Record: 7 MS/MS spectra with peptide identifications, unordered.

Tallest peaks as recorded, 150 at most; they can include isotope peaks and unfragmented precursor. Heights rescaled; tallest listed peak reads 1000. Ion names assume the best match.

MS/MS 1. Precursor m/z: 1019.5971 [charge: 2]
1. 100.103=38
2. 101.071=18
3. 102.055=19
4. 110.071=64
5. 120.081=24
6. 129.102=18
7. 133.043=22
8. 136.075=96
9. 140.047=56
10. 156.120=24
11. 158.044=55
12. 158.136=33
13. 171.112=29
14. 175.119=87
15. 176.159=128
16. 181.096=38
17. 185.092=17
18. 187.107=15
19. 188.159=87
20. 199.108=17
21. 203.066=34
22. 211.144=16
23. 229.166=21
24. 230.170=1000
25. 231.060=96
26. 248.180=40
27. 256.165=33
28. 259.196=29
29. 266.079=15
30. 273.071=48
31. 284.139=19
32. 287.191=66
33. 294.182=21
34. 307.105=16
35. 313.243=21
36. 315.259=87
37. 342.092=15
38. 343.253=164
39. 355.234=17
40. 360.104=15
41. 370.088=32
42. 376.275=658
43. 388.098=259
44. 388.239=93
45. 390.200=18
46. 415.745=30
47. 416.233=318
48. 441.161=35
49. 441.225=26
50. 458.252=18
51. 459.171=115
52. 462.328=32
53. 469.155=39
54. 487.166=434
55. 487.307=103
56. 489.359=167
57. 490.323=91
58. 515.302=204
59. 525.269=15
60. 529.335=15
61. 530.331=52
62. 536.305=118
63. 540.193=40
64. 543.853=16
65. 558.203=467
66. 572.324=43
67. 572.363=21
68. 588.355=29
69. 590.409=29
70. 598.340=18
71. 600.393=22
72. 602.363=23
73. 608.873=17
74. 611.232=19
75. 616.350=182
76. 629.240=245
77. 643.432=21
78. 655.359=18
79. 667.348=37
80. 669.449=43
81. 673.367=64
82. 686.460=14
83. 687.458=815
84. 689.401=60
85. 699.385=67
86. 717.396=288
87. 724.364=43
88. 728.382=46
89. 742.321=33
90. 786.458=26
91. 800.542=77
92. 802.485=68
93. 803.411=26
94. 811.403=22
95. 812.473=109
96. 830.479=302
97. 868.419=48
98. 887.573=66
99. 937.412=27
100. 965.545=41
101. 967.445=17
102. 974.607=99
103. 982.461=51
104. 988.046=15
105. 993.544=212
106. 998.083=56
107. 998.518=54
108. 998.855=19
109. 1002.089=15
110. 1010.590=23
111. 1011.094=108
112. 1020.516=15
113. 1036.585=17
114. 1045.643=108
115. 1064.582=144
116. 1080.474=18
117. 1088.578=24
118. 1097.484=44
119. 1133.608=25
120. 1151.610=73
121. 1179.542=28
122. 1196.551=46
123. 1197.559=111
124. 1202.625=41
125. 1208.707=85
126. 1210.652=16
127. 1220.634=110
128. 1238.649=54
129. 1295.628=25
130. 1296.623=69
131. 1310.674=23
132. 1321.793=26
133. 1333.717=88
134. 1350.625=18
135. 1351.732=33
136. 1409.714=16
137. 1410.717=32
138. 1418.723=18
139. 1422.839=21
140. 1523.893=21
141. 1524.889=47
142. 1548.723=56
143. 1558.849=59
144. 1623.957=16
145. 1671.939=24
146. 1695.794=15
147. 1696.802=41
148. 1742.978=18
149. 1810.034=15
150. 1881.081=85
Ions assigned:
y1 +K[TMT6plex] 376.275
y2 +L 489.359
y3 +T 590.409
y4 +P 687.458
y5 +L 800.542
y6 +S 887.573
y7 +S 974.607
y8 +A 1045.643
y9 +Y 1208.707
y10 +L 1321.793
y11 +T 1422.839
y12 +T 1523.893
b1 +[TMT6plex]-G 287.191
b2 +E 416.233
b3 +V 515.302
b4 +T 616.350
b5 +T 717.396
b6 +L 830.479
b7 +Y 993.544
b8 +A 1064.582
b9 +S 1151.610
b10 +S 1238.649
b11 +L 1351.732
y4-H2O 669.449
b4-H2O 598.340
b5-H2O 699.385
b6-H2O 812.473
b9-H2O 1133.608
b10-H2O 1220.634
b11-H2O 1333.717
a1 259.196
a2 388.239
a3 487.307
a4 588.355
a5 689.401
a6 802.485
a7 965.545
a8 1036.585
a10 1210.652
prec-H2O^2+ 1010.590
int. PT-CO 171.112
int. PT-H2O 181.096
int. PT 199.108
int. LP 211.144
immonium E 102.055
immonium Y 136.075
tag ion 230.170
Possible sequences:
1) [TMT6plex]-GEVTTLYASSLPTLK[TMT6plex] (confidence 99%)
Formula: C87[13C]8H158N18[15N]2O28
Source protein: Helicase C-terminal domain-containing protein (NEMVEDRAFT_v1g60841, A7RLR6)
Organism: Nematostella vectensis
Neutral mass: 2037.180 Da

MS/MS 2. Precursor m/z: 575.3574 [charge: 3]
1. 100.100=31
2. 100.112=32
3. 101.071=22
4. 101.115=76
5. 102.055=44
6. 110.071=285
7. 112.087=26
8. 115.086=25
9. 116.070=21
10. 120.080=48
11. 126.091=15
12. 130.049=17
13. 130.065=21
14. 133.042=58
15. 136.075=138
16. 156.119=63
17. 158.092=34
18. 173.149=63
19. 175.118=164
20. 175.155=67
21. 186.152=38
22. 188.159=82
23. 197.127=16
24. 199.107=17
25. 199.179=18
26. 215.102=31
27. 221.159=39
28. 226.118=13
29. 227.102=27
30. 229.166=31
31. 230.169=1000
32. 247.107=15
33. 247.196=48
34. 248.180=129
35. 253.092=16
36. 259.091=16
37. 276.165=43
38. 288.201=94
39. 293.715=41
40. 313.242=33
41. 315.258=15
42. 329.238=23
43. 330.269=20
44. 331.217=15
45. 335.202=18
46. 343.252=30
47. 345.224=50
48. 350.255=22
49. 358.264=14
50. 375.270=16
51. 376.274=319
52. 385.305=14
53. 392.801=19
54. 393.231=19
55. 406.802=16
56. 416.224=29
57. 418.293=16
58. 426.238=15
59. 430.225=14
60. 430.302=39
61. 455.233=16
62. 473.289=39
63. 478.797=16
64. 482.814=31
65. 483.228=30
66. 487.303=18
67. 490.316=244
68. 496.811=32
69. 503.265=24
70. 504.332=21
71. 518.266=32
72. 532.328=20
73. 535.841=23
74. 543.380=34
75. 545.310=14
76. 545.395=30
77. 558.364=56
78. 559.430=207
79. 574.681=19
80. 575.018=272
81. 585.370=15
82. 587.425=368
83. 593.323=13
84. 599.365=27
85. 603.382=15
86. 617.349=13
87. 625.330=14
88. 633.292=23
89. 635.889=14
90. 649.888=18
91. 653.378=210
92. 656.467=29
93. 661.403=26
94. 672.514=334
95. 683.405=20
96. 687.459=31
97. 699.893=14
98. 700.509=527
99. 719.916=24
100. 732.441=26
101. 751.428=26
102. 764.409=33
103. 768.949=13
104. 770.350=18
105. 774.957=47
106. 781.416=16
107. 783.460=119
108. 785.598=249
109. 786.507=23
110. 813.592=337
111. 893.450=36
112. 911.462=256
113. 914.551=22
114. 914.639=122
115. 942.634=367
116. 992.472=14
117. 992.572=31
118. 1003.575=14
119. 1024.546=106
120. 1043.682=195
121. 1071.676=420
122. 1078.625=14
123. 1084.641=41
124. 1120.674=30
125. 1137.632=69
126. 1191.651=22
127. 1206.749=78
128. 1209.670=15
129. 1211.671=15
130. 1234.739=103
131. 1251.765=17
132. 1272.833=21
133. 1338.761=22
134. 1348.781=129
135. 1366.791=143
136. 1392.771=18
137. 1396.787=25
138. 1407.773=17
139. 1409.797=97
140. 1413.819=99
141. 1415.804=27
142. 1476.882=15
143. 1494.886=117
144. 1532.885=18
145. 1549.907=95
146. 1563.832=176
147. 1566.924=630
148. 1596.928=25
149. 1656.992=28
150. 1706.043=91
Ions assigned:
y1 +K[TMT6plex] 376.274
y2 +N 490.316
y3 +Y 653.378
y5 +EE 911.462
y6 +I 1024.546
y7 +L 1137.632
b1 +[TMT6plex]-K[TMT6plex] 587.425
b2 +L 700.509
b3 +I 813.592
b4 +E 942.634
b5 +E 1071.676
b6 +Y 1234.739
b7 +N 1348.781
y1-H2O 358.264
y2-NH3 473.289
y4-H2O 764.409
y5-H2O 893.450
a1 559.430
a2 672.514
a3 785.598
a4 914.639
a5 1043.682
a6 1206.749
int. EE 259.091
immonium E 102.055
immonium Y 136.075
tag ion 230.169
Possible sequences:
1) [TMT6plex]-K[TMT6plex]LIEEYNK[TMT6plex] (confidence 99%)
Formula: C71[13C]12H137N14[15N]3O21
Neutral mass: 1723.050 Da

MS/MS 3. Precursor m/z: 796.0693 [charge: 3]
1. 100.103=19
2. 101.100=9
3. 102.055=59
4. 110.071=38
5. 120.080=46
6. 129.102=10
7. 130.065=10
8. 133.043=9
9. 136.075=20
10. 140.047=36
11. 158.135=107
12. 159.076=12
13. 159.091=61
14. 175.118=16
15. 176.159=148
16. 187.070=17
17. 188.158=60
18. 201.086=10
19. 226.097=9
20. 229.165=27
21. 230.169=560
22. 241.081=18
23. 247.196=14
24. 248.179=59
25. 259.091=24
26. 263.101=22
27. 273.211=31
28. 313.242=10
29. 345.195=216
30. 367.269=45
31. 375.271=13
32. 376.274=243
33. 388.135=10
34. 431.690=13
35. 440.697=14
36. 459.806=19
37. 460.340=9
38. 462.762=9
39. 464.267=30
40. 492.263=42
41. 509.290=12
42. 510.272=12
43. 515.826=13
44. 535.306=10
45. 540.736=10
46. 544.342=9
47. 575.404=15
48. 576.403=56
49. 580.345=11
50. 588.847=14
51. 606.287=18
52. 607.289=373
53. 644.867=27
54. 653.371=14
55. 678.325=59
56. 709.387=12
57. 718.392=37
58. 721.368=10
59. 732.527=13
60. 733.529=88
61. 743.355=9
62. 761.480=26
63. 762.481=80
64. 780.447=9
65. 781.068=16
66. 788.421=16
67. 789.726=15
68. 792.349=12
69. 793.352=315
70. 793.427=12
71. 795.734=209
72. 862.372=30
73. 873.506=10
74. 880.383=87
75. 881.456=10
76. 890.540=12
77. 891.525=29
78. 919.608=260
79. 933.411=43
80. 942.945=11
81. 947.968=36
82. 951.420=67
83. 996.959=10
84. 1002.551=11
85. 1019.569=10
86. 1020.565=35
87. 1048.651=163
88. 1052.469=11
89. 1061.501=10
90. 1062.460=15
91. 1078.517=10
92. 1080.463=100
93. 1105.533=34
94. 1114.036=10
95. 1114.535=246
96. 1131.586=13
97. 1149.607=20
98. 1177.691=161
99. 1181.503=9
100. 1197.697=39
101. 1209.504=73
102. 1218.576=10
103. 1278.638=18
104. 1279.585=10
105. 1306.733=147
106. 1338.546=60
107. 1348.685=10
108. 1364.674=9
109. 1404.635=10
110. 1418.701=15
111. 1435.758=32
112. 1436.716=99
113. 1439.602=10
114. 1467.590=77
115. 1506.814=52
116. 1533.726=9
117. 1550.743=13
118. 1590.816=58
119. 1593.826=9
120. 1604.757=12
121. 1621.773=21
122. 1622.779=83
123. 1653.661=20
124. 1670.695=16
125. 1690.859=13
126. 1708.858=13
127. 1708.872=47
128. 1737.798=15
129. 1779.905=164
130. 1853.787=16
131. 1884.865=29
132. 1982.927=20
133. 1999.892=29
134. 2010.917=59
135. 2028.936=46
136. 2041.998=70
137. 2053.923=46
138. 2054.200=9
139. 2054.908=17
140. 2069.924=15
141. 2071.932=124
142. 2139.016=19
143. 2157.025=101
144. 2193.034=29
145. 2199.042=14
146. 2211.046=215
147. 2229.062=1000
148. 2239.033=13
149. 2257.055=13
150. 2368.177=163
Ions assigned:
y1 +K[TMT6plex] 376.274
y2 +K[TMT6plex] 733.529
y2^2+ 367.269
y3 +W 919.608
y4 +E 1048.651
y5 +E 1177.691
y6 +E 1306.733
y7^2+ +E 718.392
y8 +A 1506.814
y10 +DS 1708.872
y11 +A 1779.905
y12^2+ +D 947.968
y13 +F 2041.998
b1 +[TMT6plex]-D 345.195
b2 +F 492.263
b3 +D 607.289
b4 +A 678.325
b5 +D 793.352
b6 +S 880.383
b7 +A 951.420
b8 +E 1080.463
b9 +E 1209.504
b10 +E 1338.546
b11 +E 1467.590
b12 +W 1653.661
b13 +K[TMT6plex] 2010.917
y4-H2O^2+ 515.826
y5-H2O^2+ 580.345
y6-H2O^2+ 644.867
y7-H2O^2+ 709.387
y9-H2O^2+ 788.421
y10-H2O 1690.859
y11-H2O^2+ 881.456
b6-H2O 862.372
b7-H2O 933.411
b8-H2O 1062.460
b13-H2O^2+ 996.959
a2 464.267
a8 1052.469
a9 1181.503
a11 1439.602
a13 1982.927
int. SA 159.076
int. DA 187.070
int. AE 201.086
int. EE-H2O 241.081
int. EE 259.091
int. FD 263.101
int. EEE 388.135
int. WK[TMT6plex] 544.342
immonium E 102.055
immonium F 120.080
immonium W 159.091
tag ion 230.169
Possible sequences:
1) [TMT6plex]-DFDADSAEEEEWK[TMT6plex]K[TMT6plex] (confidence 99%)
Formula: C97[13C]12H163N20[15N]3O36
Source protein: EIF-4F 25 kDa subunit (NEMVEDRAFT_v1g236749, A7RYG8)
Organism: Nematostella vectensis
Neutral mass: 2385.186 Da

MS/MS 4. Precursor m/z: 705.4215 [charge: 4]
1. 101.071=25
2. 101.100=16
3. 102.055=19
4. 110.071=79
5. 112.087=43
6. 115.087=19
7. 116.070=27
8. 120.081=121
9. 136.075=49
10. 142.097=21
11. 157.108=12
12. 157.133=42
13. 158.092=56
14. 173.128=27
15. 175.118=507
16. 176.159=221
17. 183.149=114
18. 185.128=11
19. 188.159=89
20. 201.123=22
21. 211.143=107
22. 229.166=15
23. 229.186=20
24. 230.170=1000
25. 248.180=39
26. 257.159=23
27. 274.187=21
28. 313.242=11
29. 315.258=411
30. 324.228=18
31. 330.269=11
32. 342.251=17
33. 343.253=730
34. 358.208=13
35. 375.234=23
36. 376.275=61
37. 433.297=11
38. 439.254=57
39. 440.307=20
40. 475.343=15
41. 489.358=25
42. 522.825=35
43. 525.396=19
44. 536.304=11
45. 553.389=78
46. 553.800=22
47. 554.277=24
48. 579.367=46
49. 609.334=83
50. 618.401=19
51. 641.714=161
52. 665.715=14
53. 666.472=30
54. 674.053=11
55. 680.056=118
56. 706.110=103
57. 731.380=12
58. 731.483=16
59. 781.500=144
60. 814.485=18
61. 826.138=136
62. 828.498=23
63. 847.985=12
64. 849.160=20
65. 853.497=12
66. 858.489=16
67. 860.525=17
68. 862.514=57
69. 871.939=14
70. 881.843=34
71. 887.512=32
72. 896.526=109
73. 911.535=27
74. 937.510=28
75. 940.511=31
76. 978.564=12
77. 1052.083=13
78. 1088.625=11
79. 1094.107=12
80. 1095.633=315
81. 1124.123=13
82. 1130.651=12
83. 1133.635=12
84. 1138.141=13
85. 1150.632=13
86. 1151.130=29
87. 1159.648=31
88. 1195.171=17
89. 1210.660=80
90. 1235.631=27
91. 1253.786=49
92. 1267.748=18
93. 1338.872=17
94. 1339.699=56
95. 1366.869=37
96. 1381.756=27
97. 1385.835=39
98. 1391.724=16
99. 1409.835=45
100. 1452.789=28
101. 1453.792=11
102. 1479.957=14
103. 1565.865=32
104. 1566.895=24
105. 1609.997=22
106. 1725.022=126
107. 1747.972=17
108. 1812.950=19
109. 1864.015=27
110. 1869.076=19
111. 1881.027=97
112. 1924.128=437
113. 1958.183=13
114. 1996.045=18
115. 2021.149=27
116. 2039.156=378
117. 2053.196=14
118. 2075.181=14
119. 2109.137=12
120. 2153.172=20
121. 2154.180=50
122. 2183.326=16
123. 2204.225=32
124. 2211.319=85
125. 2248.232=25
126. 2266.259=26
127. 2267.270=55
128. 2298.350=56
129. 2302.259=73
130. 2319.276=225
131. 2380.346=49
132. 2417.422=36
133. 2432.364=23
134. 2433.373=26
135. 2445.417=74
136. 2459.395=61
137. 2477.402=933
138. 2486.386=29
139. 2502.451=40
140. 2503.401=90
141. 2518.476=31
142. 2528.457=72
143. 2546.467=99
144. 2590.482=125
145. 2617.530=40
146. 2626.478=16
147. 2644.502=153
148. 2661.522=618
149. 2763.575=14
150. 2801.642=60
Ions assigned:
y1 +R 175.118
y2 +V 274.187
y3 +T 375.234
y5 +SF 609.334
y7 +K[TMT6plex]E 1095.633
y8 +D 1210.660
y9 +E 1339.699
y10 +I 1452.789
y11 +L 1565.865
y12^3+ +K[TMT6plex] 641.714
y13^3+ +D 680.056
y14 +D 2153.172
y15 +I 2266.259
y15^2+ 1133.635
y17^3+ +PI 826.138
b1 +[TMT6plex]-L 343.253
b2 +P 440.307
b3 +I 553.389
b4 +I 666.472
b5 +D 781.500
b6 +D 896.526
b7 +K[TMT6plex] 1253.786
b8 +L 1366.869
b9 +I 1479.957
b11^2+ +ED 862.514
b16^3+ 849.160
y1-H2O 157.108
y1-NH3 158.092
y2-NH3 257.159
y3-NH3 358.208
b16-NH3 2528.457
a1 315.258
a3 525.396
a8 1338.872
prec^2+ 1409.835
int. PII 324.228
int. PIID 439.254
int. PIIDD 554.277
int. EDK[TMT6plex]E 731.380
int. PIIDDK[TMT6plex] 911.535
immonium E 102.055
immonium R-NH3 112.087
immonium F 120.081
tag ion 230.170
y10 13C 1453.792
y15 13C 2267.270
Possible sequences:
1) [TMT6plex]-LPIIDDK[TMT6plex]LIEDK[TMT6plex]ESFTVR (confidence 99%)
Formula: C120[13C]12H219N26[15N]3O37
Source protein: Calx-beta domain-containing protein (NEMVEDRAFT_v1g103824, A7S430)
Organism: Nematostella vectensis
Neutral mass: 2817.657 Da

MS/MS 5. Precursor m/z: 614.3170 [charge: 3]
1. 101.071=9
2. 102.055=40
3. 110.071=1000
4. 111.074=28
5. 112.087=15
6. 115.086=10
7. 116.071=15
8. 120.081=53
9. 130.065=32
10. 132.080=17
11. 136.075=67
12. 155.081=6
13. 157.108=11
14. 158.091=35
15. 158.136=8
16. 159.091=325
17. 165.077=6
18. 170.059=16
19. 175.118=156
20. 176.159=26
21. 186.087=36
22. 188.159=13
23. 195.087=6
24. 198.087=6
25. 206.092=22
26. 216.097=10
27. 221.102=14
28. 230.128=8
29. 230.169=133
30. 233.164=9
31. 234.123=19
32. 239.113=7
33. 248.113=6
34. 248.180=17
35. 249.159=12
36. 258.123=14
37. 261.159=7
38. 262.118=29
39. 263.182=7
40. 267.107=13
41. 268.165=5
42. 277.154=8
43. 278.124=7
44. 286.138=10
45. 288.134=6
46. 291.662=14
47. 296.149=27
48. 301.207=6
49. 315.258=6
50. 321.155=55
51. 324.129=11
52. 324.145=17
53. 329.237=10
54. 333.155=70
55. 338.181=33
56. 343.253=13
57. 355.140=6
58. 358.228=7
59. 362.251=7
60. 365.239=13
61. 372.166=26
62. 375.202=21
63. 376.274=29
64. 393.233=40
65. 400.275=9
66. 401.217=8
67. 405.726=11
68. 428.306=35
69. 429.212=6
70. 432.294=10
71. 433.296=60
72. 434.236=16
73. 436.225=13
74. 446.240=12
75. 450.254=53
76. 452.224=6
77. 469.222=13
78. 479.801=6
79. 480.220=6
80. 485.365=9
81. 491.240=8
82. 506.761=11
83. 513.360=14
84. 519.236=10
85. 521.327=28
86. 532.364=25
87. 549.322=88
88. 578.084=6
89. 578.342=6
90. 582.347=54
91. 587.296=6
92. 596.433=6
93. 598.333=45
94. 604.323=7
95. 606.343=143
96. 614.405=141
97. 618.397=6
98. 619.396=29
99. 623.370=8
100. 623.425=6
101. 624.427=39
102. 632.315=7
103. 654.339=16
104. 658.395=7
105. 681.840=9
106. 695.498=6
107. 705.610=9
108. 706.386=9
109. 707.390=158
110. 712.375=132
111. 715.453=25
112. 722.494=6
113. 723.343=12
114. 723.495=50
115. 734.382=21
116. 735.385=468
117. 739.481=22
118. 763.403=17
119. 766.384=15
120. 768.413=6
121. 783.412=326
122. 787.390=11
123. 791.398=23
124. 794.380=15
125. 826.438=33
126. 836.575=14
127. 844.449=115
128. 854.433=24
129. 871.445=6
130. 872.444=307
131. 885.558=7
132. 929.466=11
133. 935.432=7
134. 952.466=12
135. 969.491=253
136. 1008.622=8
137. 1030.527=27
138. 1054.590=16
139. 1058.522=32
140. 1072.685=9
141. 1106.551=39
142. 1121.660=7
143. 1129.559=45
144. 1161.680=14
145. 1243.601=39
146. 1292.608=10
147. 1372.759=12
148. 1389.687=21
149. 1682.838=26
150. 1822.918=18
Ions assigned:
y1 +R 175.118
y2 +Y 338.181
y4 +FI 598.333
y5 +N 712.375
y6 +A 783.412
y7 +W 969.491
y8 +H 1106.551
y10 +GE 1292.608
b1 +[TMT6plex]-Y 393.233
b2 +G 450.254
b3 +V 549.322
b4 +G 606.343
b5 +E 735.385
b6 +H 872.444
b7 +W 1058.522
b8 +A 1129.559
b9 +N 1243.601
y1-H2O 157.108
y1-NH3 158.091
y2-NH3 321.155
y3-NH3 434.236
y6-NH3 766.384
y7-NH3 952.466
b6-H2O 854.433
a1 365.239
a3 521.327
a5 707.390
a6 844.449
a7 1030.527
int. AN 186.087
int. WA-CO 230.128
int. FI-CO 233.164
int. NF-CO 234.123
int. EH-CO 239.113
int. IY-CO 249.159
int. WA 258.123
int. FI 261.159
int. NF 262.118
int. EH 267.107
int. IY 277.154
int. VGE 286.138
int. HW-CO 296.149
int. GEH 324.129
int. HW 324.145
int. ANF 333.155
int. WAN 372.166
int. NFI 375.202
int. ANFI 446.240
int. WANF 519.236
immonium E 102.055
immonium H 110.071
immonium R-NH3 112.087
immonium F 120.081
immonium Y 136.075
immonium W 159.091
tag ion 230.169
immonium H 13C 111.074
Possible sequences:
1) [TMT6plex]-YGVGEHWANFIYR (confidence 99%)
Formula: C85[13C]4H122N21[15N]O21
Source protein: Hemicentin-1-like von Willebrand factor A domain-containing protein (NEMVEDRAFT_v1g207416, A7S664)
Organism: Nematostella vectensis
Neutral mass: 1839.929 Da

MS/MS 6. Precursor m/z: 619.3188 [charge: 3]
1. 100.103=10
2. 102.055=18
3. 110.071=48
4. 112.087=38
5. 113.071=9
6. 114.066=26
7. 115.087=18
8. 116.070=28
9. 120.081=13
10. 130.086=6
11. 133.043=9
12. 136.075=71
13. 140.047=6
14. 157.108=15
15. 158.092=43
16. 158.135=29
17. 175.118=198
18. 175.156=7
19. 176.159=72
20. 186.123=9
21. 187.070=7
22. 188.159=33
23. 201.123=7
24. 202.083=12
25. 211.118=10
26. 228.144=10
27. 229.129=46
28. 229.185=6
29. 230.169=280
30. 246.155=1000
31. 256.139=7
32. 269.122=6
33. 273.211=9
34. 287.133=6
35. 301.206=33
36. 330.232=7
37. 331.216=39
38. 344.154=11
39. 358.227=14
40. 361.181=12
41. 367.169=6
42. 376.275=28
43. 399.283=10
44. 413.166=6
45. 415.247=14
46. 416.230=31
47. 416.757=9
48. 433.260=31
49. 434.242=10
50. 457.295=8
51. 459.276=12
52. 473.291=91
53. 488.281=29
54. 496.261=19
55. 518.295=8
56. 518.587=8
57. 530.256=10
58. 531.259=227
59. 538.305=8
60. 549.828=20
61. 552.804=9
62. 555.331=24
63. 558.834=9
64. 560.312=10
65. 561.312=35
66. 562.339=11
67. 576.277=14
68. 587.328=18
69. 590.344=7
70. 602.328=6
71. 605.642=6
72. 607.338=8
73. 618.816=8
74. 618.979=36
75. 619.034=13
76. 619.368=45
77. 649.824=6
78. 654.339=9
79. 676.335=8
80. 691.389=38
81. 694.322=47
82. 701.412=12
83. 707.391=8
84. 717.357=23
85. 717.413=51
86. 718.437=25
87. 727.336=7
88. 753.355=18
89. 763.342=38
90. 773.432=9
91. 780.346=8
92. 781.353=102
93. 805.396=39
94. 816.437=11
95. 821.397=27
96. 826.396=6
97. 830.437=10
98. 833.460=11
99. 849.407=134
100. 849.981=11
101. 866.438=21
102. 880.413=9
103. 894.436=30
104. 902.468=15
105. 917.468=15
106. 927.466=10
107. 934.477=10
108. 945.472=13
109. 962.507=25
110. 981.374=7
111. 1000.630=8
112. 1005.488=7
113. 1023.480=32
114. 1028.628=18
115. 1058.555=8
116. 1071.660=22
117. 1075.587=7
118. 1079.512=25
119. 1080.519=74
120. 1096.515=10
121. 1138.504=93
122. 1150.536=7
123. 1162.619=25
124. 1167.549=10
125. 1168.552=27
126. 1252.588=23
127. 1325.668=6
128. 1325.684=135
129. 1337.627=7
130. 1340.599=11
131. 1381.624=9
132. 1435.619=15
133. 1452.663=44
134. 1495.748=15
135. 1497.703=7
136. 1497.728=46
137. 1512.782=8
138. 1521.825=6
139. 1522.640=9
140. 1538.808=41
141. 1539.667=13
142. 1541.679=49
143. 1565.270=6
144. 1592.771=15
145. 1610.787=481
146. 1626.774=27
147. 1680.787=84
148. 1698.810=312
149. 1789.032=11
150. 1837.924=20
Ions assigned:
y1 +R 175.118
y2 +A 246.155
y3 +D 361.181
y4 +K[TMT6plex] 718.437
y5 +D 833.460
y6 +E 962.507
y7 +I 1075.587
y8 +S 1162.619
y9 +Y 1325.684
y11 +GD 1497.728
b2 +[TMT6plex]-EG 416.230
b3 +D 531.259
b4 +Y 694.322
b5 +S 781.353
b6 +I 894.436
b7 +E 1023.480
b8 +D 1138.504
b9 +K[TMT6plex] 1495.748
b10 +D 1610.787
y1-H2O 157.108
y1-NH3 158.092
y2-H2O 228.144
y2-NH3 229.129
y3-NH3 344.154
y4-NH3 701.412
y5-NH3 816.437
y6-NH3 945.472
y7-NH3 1058.555
y9-H2O^2+ 654.339
b5-H2O 763.342
b10-H2O 1592.771
a1 331.216
a5 753.355
a6 866.438
int. DA 187.070
int. SI 201.123
int. DK[TMT6plex] 473.291
int. EDK[TMT6plex] 602.328
int. EDK[TMT6plex]D 717.357
immonium E 102.055
immonium R-NH3 112.087
immonium Y 136.075
tag ion 230.169
Possible sequences:
1) [TMT6plex]-EGDYSIEDK[TMT6plex]DAR (confidence 99%)
Formula: C73[13C]8H128N18[15N]2O29
Source protein: Dehydrogenase E1 component domain-containing protein (NEMVEDRAFT_v1g145936, A7T4U0)
Organism: Nematostella vectensis
Neutral mass: 1854.935 Da

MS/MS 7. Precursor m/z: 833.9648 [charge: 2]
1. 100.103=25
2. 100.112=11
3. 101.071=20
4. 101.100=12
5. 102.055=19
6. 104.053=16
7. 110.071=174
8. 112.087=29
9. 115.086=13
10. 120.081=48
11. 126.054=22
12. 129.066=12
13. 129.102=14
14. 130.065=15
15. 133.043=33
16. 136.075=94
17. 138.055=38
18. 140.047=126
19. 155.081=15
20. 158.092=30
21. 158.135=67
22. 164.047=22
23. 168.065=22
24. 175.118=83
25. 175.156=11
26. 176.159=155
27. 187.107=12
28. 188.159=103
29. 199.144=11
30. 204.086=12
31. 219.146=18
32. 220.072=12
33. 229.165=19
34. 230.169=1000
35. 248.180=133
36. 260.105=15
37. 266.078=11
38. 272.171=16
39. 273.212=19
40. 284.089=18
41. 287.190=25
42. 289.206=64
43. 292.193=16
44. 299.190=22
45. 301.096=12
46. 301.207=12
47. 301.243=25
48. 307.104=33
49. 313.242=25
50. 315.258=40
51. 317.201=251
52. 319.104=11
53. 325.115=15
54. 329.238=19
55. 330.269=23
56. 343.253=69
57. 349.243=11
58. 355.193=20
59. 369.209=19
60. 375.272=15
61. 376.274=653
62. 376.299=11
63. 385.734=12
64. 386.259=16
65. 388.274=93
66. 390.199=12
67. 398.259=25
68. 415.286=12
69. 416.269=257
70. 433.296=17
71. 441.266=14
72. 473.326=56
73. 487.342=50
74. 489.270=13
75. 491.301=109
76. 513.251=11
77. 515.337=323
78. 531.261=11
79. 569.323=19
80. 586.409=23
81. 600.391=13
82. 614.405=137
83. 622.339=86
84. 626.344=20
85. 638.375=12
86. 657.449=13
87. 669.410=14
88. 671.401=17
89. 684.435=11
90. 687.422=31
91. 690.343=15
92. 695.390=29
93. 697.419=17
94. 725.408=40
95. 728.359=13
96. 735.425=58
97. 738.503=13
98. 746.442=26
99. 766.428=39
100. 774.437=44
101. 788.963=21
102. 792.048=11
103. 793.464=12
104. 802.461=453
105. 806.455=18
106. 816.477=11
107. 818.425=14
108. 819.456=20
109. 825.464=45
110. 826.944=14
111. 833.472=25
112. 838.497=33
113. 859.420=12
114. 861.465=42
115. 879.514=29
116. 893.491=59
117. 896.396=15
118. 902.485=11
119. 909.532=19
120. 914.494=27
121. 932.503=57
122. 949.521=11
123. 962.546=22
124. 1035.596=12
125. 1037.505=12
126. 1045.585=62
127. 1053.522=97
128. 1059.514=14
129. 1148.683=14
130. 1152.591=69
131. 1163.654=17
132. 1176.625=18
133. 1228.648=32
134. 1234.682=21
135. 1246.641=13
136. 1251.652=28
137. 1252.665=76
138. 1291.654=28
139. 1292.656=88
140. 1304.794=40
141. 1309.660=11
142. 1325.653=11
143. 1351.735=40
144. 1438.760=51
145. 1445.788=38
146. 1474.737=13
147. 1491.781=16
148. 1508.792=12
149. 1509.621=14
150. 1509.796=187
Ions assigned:
y1 +K[TMT6plex] 376.274
y2 +D 491.301
y3 +M 622.339
y4 +L 735.425
y5 +A 806.455
y6 +S 893.491
y7 +C[Carbamidomethyl] 1053.522
y8 +V 1152.591
y9 +V 1251.652
b1 +[TMT6plex]-S 317.201
b2 +V 416.269
b3 +V 515.337
b4 +V 614.405
b5 +C[Carbamidomethyl] 774.437
b6 +S 861.465
b7 +A 932.503
b8 +L 1045.585
b9 +M 1176.625
b10 +D 1291.654
b2-H2O 398.259
b7-H2O 914.494
a1 289.206
a2 388.274
a3 487.342
a4 586.409
a5 746.442
a6 833.472
int. C[Carbamidomethyl]SA-H2O 301.096
int. C[Carbamidomethyl]SA 319.104
immonium M 104.053
immonium C(cam) 133.043
tag ion 230.169
Possible sequences:
1) [TMT6plex]-SVVVC[Carbamidomethyl]SALMDK[TMT6plex] (confidence 99%)
Formula: C66[13C]8H129N15[15N]2O21S2
Source protein: Methionine synthase (NEMVEDRAFT_v1g245922, A7SKT1)
Organism: Nematostella vectensis
Neutral mass: 1665.915 Da

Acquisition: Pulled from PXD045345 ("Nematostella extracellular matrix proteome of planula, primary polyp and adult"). The sample was obtained from Nematostella vectensis. Digest: trypsin. The mass spectrometer used for acquisition was Q Exactive.